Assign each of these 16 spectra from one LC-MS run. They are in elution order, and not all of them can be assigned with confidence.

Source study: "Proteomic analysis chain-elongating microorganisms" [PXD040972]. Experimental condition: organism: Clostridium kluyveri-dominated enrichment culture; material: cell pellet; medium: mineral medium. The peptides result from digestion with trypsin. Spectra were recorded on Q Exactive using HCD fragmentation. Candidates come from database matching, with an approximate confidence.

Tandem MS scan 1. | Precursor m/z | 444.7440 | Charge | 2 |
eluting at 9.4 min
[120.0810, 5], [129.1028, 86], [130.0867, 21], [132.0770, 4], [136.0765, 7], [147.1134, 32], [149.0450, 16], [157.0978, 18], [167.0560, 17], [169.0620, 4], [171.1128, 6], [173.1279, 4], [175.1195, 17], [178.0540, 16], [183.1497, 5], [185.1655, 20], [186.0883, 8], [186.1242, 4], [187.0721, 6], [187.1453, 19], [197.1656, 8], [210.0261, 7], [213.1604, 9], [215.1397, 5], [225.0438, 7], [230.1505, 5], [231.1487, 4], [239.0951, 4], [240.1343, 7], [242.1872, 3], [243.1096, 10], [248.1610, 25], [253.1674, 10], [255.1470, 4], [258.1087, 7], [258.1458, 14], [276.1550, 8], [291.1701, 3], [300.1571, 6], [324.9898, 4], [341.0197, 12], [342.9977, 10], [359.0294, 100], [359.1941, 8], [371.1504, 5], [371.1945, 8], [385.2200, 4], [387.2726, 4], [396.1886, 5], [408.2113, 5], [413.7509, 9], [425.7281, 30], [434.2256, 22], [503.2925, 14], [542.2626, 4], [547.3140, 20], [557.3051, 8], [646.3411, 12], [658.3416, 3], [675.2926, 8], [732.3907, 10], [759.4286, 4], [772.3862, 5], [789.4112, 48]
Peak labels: 129.1028: a2, 130.0867: y1-NH3, 147.1134: y1, 157.0978: b2, 186.1242: a3, 230.1505: y2-H2O, 243.1096: GGQ internal, 248.1610: y2, 300.1571: LGE internal, 359.1941: y3-H2O, 434.2256: y4, 547.3140: y5, 658.3416: y6-NH3, 732.3907: y7, 772.3862: y8-NH3, 789.4112: y8
Match: VGGQLGETK
Reliability: 95%
Modifications: none | Bonds covered: 6 of 8 | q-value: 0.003 | Stretches of unproven order: G3-Q4, G6-E7

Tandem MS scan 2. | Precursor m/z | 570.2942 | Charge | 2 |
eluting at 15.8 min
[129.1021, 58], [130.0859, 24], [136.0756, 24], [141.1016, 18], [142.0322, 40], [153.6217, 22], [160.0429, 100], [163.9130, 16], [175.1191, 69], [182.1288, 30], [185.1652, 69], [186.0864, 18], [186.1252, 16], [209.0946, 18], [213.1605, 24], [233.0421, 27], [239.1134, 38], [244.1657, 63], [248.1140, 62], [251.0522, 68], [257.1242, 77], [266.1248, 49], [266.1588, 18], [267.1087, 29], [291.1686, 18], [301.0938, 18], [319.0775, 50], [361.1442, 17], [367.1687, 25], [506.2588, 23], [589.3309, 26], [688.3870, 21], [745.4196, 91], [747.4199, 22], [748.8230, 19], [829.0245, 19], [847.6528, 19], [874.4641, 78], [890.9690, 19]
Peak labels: 175.1191: y1, 248.1140: b3-H2O, 266.1248: b3, 589.3309: y5, 745.4196: y7, 874.4641: y8
Match: GAHEGVLVSDR
Reliability: 99%
Modifications: none | Bonds covered: 4 of 10 | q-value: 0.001 | Stretches of unproven order: G1-H3, G5-V6, L7-D10

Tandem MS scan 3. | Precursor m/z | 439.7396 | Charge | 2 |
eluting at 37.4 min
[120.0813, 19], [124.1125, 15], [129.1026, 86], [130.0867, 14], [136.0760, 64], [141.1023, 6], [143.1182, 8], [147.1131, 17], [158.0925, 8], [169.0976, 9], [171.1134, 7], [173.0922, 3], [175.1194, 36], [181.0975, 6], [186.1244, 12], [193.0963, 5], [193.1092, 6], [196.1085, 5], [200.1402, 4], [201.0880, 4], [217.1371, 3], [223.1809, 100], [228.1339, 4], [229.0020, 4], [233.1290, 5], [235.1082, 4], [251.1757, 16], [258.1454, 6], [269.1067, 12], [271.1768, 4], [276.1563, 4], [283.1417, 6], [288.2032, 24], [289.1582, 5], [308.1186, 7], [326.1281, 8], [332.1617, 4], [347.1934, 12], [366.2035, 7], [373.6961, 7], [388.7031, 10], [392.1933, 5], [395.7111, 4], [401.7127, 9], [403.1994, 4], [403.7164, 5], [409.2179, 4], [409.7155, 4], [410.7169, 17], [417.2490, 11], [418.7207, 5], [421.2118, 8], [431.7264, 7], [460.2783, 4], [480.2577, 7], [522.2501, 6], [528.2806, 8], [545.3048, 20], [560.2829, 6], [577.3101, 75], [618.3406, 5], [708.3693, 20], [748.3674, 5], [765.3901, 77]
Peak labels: 136.0760: imm Y, 143.1182: a2, 158.0925: y1-NH3, 171.1134: b2, 175.1194: y1, 271.1768: y2-NH3, 288.2032: y2, 417.2490: y3, 528.2806: y4-NH3, 545.3048: y4, 708.3693: y5, 748.3674: y6-NH3, 765.3901: y6
Match: IGYQELR
Reliability: 98%
Modifications: none | Bonds covered: 6 of 6 | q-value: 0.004 | Stretches of unproven order: none

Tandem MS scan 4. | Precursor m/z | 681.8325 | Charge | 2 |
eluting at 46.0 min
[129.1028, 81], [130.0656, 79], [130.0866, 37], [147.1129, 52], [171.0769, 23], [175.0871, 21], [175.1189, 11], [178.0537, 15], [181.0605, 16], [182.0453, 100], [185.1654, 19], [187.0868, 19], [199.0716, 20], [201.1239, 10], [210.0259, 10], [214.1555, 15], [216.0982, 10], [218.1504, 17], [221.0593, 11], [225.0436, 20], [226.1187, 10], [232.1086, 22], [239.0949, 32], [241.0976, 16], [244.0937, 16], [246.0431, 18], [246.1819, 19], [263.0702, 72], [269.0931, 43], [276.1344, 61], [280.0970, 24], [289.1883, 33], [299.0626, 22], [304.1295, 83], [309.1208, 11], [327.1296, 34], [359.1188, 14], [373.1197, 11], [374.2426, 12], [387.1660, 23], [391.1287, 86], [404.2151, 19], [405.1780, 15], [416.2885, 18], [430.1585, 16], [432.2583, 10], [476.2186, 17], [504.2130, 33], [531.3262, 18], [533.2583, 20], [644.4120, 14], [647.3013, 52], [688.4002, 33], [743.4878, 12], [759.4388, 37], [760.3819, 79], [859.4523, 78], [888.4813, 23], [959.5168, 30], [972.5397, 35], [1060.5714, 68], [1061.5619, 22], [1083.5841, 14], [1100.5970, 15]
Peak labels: 129.1028: y1-H2O, 130.0866: y1-NH3, 147.1129: y1, 199.0716: b2-CH4SO, 201.1239: y2-NH3, 218.1504: y2, 263.0702: b2, 289.1883: y3, 327.1296: b3-CH4SO, 359.1188: NED internal, 373.1197: b3-H2O, 391.1287: b3, 404.2151: y4, 430.1585: NEDA internal, 476.2186: a4, 504.2130: b4, 533.2583: y5, 647.3013: y6, 760.3819: y7, 859.4523: y8, 972.5397: y9, 1100.5970: y10
Match: DM(ox)QLVINEDAAK
Reliability: 99%
Modifications: oxidation on M2 | Bonds covered: 10 of 11 | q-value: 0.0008 | Stretches of unproven order: D1-M2

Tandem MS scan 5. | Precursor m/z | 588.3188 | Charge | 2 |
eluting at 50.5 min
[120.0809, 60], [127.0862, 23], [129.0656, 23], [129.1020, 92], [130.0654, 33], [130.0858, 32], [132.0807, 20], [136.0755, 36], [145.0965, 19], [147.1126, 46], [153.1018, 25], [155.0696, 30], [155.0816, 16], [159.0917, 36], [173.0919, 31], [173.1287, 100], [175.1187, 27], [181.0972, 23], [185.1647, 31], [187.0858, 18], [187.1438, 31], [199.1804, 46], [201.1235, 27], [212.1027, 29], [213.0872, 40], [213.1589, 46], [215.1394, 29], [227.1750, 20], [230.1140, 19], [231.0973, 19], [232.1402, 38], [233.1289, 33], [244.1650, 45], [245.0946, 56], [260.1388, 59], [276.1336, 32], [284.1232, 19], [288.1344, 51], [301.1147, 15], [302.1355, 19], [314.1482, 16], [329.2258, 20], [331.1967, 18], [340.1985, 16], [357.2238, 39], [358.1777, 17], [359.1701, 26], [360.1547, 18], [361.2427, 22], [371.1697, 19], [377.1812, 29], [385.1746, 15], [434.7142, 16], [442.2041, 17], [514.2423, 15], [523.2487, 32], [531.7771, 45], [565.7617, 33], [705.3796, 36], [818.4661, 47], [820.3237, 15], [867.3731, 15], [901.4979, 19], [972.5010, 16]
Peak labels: 129.1020: y1-H2O, 130.0858: y1-NH3, 147.1126: y1, 244.1650: y2, 260.1388: y5++, 331.1967: y3, 358.1777: b3, 531.7771: y10++, 705.3796: y7, 818.4661: y8, 901.4979: y9-CH4SO
Match: IPM(ox)ISVSTSPK
Reliability: 99%
Modifications: oxidation on M3 | Bonds covered: 7 of 10 | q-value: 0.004 | Stretches of unproven order: P2-M3, S5-V6, S7-T8

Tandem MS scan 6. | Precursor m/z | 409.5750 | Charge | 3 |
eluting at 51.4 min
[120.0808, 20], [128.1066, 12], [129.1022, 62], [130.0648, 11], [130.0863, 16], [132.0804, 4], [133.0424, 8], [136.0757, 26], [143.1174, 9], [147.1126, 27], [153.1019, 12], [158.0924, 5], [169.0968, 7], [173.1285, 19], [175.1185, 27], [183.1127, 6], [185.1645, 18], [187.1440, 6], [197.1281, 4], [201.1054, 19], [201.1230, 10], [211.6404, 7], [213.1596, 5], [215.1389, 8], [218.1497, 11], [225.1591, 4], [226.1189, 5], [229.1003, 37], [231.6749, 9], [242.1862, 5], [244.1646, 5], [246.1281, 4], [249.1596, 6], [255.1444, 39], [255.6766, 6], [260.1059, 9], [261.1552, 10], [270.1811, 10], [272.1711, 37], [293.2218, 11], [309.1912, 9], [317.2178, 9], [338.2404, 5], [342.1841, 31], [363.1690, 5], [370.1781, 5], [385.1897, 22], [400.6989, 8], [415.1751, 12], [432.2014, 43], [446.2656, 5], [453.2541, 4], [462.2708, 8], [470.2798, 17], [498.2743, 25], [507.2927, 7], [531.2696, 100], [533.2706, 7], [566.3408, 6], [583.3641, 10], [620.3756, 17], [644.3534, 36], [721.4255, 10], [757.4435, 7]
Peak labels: 133.0424: imm C(cam), 158.0924: y1-NH3, 175.1185: y1, 225.1591: b2-NH3, 242.1862: b2, 255.1444: y2-NH3, 272.1711: y2, 342.1841: PMI internal, 415.1751: y3-NH3, 432.2014: y3, 453.2541: b4-NH3, 470.2798: b4, 531.2696: y4, 566.3408: b5-NH3, 583.3641: b5, 644.3534: y5, 757.4435: y6
Match: IKPMIIVC(cam)PR
Reliability: 98%
Modifications: carbamidomethylation on C8 | Bonds covered: 7 of 9 | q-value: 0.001 | Stretches of unproven order: I1-K2, P3-M4

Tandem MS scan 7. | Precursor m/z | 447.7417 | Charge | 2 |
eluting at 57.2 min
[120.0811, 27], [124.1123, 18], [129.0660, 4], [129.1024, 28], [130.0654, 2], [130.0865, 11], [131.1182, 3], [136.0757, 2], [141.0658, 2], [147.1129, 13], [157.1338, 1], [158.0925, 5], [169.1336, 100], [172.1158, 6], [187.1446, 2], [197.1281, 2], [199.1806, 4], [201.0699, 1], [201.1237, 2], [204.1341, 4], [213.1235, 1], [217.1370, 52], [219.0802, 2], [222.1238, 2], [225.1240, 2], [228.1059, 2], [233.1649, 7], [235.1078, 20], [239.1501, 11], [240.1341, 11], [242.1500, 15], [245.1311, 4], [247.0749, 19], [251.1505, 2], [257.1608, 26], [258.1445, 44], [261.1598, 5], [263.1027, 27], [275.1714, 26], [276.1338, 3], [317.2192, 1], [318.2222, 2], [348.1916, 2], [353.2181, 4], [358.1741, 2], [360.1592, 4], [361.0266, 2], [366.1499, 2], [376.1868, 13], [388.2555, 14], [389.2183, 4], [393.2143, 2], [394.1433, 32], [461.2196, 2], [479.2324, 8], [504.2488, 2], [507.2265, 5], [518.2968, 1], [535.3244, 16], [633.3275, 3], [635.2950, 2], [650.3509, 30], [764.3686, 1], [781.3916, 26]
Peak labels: 120.0811: imm F, 129.1024: y1-H2O, 130.0865: y1-NH3, 147.1129: y1, 217.1370: a2, 245.1311: b2, 257.1608: y2-H2O, 258.1445: y2-NH3, 275.1714: y2, 360.1592: b3, 376.1868: DFI internal, 388.2555: y3, 389.2183: FIQ internal, 394.1433: MDF internal, 479.2324: a4, 504.2488: DFIQ internal, 507.2265: b4, 518.2968: y4-NH3, 535.3244: y4, 633.3275: y5-NH3, 650.3509: y5, 764.3686: y6-NH3, 781.3916: y6
Match: IMDFIQK
Reliability: 99%
Modifications: none | Bonds covered: 6 of 6 | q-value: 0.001 | Stretches of unproven order: none

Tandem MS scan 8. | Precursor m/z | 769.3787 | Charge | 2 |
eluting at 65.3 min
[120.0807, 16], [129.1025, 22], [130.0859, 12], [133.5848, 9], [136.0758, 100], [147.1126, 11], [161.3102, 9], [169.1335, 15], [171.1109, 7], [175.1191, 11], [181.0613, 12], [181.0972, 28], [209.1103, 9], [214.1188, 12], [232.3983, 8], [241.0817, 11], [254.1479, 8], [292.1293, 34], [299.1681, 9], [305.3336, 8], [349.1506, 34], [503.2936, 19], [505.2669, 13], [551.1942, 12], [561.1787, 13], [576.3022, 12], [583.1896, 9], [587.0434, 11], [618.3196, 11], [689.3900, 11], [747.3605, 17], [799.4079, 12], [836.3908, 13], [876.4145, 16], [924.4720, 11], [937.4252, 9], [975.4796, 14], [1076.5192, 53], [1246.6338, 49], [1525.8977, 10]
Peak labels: 136.0758: imm Y, 171.1109: GL internal, 175.1191: y1, 292.1293: b2, 349.1506: b3, 503.2936: y4, 618.3196: y5, 747.3605: y6, 876.4145: y7, 975.4796: y8, 1076.5192: y9, 1246.6338: y11
Match: YQGLTVEEDTNLR
Reliability: 99%
Modifications: none | Bonds covered: 9 of 12 | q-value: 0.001 | Stretches of unproven order: Y1-Q2, T10-L12

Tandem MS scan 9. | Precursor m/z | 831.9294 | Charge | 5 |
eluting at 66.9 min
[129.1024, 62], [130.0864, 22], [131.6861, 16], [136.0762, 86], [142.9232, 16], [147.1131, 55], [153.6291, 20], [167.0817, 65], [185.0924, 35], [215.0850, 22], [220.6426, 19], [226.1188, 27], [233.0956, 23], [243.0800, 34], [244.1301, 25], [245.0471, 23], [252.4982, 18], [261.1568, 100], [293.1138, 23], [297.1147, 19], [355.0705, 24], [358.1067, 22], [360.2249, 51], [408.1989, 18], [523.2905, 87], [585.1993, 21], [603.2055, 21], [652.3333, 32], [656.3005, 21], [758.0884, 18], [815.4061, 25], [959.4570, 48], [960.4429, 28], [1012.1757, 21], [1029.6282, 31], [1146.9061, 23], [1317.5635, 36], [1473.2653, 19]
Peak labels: no assignments
Match: no confident match

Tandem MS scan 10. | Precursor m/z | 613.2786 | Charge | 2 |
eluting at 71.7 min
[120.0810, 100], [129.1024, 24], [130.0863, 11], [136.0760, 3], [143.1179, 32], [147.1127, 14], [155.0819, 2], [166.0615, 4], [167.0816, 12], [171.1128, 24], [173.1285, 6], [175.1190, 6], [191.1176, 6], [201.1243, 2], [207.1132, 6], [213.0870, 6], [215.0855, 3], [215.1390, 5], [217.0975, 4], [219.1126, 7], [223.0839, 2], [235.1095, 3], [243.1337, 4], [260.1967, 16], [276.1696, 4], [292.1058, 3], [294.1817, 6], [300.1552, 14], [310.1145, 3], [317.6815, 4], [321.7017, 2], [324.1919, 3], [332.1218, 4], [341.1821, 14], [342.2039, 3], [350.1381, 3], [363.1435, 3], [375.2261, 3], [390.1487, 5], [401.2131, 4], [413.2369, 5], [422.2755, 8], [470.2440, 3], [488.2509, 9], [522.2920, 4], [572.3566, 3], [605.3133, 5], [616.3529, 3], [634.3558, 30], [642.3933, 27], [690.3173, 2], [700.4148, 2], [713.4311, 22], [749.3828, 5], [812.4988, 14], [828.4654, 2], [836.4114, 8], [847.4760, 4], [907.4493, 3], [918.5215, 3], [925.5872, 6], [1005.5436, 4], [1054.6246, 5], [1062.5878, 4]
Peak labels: 120.0810: imm F, 129.1024: y1-H2O, 130.0863: y1-NH3, 147.1127: y1, 215.0855: a2, 276.1696: y2-H2O, 294.1817: y2, 317.6815: y5++, 341.1821: PDK internal, 390.1487: b3, 422.2755: y3, 488.2509: PDKF internal, 634.3558: y5, 749.3828: y6, 836.4114: y7
Match: (pyro)-QMFSDPDKFK
Reliability: 99%
Modifications: cyclisation to pyroglutamate on the N-terminus | Bonds covered: 6 of 9 | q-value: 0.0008 | Stretches of unproven order: Q1-F3, P6-D7

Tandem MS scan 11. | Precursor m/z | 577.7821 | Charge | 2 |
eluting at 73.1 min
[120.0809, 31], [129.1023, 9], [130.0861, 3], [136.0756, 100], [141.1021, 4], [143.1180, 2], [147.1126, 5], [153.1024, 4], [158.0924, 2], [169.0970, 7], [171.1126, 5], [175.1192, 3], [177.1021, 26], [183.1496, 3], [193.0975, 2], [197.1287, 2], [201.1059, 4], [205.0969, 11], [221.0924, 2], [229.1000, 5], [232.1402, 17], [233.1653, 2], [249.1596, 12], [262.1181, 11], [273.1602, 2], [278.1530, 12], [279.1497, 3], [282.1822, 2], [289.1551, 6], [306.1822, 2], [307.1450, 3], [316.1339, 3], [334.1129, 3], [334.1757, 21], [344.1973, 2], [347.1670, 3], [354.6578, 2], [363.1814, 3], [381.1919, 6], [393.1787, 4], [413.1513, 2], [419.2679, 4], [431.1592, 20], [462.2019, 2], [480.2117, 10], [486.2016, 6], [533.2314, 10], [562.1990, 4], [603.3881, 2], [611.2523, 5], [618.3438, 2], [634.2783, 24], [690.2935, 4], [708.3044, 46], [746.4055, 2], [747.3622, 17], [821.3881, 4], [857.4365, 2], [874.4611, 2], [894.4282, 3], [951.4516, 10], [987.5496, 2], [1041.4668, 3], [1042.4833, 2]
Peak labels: 129.1023: y1-H2O, 130.0861: y1-NH3, 136.0756: imm Y, 143.1180: a2, 147.1126: y1, 153.1024: b2-H2O, 171.1126: b2, 193.0975: GY-CO internal, 201.1059: PM-CO internal, 221.0924: GY internal, 229.1000: PM internal, 278.1530: y2, 306.1822: a3, 316.1339: PMS internal, 334.1757: b3, 354.6578: y6++, 393.1787: y3, 431.1592: PMSD internal, 462.2019: y4-H2O, 480.2117: y4, 562.1990: PMSDM internal, 611.2523: y5, 690.2935: y6-H2O, 708.3044: y6, 821.3881: y7, 1041.4668: y9
Match: LGYIPMSDMK
Reliability: 99%
Modifications: none | Bonds covered: 9 of 9 | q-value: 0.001 | Stretches of unproven order: none

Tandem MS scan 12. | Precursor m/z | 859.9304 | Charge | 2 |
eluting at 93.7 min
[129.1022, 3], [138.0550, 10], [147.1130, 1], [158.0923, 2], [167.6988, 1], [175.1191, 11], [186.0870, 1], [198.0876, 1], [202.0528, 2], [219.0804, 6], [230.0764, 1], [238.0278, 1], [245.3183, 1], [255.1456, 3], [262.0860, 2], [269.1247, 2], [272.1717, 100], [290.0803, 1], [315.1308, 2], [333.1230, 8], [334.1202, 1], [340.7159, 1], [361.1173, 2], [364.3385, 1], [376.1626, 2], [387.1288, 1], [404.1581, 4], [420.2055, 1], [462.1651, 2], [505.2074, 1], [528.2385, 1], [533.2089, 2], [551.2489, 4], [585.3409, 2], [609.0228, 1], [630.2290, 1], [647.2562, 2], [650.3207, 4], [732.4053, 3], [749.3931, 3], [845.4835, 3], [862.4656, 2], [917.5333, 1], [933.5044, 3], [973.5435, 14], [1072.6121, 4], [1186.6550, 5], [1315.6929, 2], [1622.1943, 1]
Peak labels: 158.0923: y1-NH3, 175.1191: y1, 186.0870: NA internal, 219.0804: b2, 255.1456: y2-NH3, 262.0860: M(ox)N internal, 269.1247: b3-CH4SO, 272.1717: y2, 315.1308: NAE internal, 333.1230: b3, 376.1626: a4, 387.1288: b4-NH3, 404.1581: b4, 462.1651: M(ox)NAE internal, 505.2074: a5, 533.2089: b5, 585.3409: y5, 630.2290: b6-NH3, 647.2562: b6, 732.4053: y6, 845.4835: y7, 973.5435: y9, 1072.6121: y10, 1186.6550: y11, 1315.6929: y12
Match: AM(ox)NAENVGALFVVDPR
Reliability: 99%
Modifications: oxidation on M2 | Bonds covered: 11 of 15 | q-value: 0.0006 | Stretches of unproven order: A1-M2, G8-A9, V12-D14

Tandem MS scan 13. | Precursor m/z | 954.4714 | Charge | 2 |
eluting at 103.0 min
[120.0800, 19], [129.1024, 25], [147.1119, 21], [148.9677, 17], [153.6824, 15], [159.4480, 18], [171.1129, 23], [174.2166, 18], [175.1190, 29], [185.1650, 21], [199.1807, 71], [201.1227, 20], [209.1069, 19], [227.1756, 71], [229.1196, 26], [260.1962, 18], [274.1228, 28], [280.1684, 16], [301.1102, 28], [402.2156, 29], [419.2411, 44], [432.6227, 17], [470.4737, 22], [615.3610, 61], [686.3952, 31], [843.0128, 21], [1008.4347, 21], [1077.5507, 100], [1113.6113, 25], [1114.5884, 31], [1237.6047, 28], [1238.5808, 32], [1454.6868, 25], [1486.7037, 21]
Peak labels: 120.0800: imm F, 175.1190: y1, 199.1807: a2, 201.1227: VE-CO internal, 227.1756: b2, 229.1196: VE internal, 402.2156: y3-NH3, 419.2411: y3, 615.3610: y5, 686.3952: y6, 1077.5507: y9
Match: ILVETDC(cam)PYMAPVPFR
Reliability: 90%
Modifications: carbamidomethylation on C7 | Bonds covered: 6 of 15 | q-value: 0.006 | Stretches of unproven order: V3-C7, P8-M10, P12-V13, P14-F15

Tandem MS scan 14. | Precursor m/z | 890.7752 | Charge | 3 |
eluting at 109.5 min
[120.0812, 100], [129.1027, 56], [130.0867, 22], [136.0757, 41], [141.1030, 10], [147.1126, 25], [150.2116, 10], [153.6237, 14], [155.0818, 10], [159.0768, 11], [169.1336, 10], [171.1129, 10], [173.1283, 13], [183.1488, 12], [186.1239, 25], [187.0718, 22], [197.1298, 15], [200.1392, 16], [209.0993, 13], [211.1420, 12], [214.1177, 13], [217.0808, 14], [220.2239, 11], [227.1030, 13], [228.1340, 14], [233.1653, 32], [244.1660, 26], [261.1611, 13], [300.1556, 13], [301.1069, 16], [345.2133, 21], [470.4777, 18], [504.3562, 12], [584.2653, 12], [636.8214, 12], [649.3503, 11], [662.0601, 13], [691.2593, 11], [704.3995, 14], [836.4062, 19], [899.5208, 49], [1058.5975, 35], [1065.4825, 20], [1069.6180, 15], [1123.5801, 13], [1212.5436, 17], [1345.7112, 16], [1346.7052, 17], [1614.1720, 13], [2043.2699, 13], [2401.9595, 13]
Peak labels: 120.0812: imm F, 129.1027: y1-H2O, 130.0867: y1-NH3, 147.1126: y1, 186.1239: b3-H2O++, 233.1653: a2, 244.1660: y2, 261.1611: b2, 300.1556: IAD internal, 345.2133: y3, 1058.5975: y9, 1065.4825: b9, 1212.5436: b10, 1345.7112: y12, 1346.7052: y12 isotope
Match: FIKGEC(cam)DTNFIADTPELFNITPK
Reliability: 90%
Modifications: carbamidomethylation on C6 | Bonds covered: 8 of 22 | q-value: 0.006 | Stretches of unproven order: F1-I2, K3-N9, A12-T14, P15-I20

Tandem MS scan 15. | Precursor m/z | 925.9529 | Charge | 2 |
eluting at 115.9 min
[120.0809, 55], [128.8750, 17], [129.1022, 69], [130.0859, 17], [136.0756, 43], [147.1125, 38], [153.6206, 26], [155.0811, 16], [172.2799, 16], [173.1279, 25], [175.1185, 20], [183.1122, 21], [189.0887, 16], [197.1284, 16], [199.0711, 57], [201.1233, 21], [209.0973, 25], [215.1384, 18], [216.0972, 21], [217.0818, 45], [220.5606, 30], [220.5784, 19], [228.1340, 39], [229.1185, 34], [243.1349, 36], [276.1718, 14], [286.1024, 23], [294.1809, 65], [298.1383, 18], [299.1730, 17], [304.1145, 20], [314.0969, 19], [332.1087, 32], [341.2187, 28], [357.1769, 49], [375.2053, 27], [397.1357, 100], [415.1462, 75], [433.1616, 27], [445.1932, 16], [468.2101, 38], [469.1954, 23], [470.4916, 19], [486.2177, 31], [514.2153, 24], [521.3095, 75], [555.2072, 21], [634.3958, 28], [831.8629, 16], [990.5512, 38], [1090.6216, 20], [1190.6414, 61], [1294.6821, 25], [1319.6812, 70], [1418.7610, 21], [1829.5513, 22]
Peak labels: 120.0809: imm F, 129.1022: y1-H2O, 130.0859: y1-NH3, 147.1125: y1, 173.1279: TV-CO internal, 183.1122: TV-H2O internal, 189.0887: a2, 199.0711: b2-H2O, 201.1233: TV internal, 215.1384: EL-CO internal, 217.0818: b2, 228.1340: IN internal, 229.1185: VE internal, 243.1349: EL internal, 276.1718: y2-H2O, 294.1809: y2, 304.1145: a3, 314.0969: b3-H2O, 332.1087: b3, 341.2187: LIN internal, 357.1769: NEL internal, 375.2053: NIF internal, 415.1462: b4-H2O, 433.1616: b4, 445.1932: DTVE internal, 486.2177: ENEL internal, 514.2153: b5-H2O, 521.3095: y4, 634.3958: y5, 990.5512: y8, 1190.6414: y10, 1319.6812: y11, 1418.7610: y12
Match: ESDTVEAENELINIFK
Reliability: 99%
Modifications: none | Bonds covered: 10 of 15 | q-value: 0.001 | Stretches of unproven order: E1-S2, A7-E8, N9-L11, N13-I14

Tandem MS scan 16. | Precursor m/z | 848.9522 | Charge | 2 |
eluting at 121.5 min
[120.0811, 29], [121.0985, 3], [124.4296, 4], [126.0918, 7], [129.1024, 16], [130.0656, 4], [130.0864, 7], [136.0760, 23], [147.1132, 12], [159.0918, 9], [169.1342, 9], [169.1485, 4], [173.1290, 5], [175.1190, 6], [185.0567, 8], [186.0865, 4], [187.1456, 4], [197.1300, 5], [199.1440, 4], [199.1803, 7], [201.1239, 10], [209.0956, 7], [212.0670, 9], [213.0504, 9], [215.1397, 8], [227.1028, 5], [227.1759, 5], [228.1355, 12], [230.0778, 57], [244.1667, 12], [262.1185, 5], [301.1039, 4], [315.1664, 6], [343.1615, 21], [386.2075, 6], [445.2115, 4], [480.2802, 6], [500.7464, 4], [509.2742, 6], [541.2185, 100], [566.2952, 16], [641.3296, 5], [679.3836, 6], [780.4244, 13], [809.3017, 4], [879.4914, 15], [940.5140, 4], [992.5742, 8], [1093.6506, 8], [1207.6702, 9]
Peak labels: 120.0811: imm F, 129.1024: y1-H2O, 130.0864: y1-NH3, 147.1132: y1, 173.1290: VT-CO internal, 187.1456: TI-CO internal, 197.1300: TI-H2O internal, 201.1239: VT internal, 212.0670: b2-H2O, 213.0504: b2-NH3, 215.1397: TI internal, 228.1355: NI internal, 230.0778: b2, 262.1185: FN internal, 315.1664: a3, 343.1615: b3, 386.2075: TIGN internal, 509.2742: y4, 566.2952: y5, 679.3836: y6, 780.4244: y7, 879.4914: y8, 992.5742: y9, 1207.6702: y11
Match: DNIFNTIVTIGNFTK
Reliability: 99%
Modifications: none | Bonds covered: 10 of 14 | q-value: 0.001 | Stretches of unproven order: D1-N2, N5-T6, N12-T14